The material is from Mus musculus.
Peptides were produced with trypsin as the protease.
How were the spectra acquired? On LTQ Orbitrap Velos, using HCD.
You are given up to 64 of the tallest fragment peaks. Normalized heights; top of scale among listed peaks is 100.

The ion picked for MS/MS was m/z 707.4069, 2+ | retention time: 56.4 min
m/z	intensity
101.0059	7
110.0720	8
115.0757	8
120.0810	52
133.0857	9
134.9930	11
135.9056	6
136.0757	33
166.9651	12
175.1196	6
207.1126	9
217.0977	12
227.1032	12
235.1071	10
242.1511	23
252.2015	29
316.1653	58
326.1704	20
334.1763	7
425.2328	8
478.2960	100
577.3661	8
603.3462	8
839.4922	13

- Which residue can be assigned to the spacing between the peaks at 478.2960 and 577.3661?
  The distance between the peaks is 99.0701, which fits the residue mass of valine (V), 99.0684.

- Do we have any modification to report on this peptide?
  Yes, this peptide carries a heavy SILAC label on K12.

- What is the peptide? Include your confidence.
  FSVLQYVVPEVK[Label:13C(6)]
Estimated confidence: 99%

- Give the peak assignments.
  y4 (478.2960) | b3-H2O (316.1653) | immonium F (120.0810) | immonium Y (136.0757) | y2 (252.2015) | LQ internal (242.1511) | VPE internal (326.1704) | y7 (839.4922) | PE internal (227.1032) | b2-H2O (217.0977) | b2 (235.1071) | a2 (207.1126) | y5 (577.3661) | b3 (334.1763)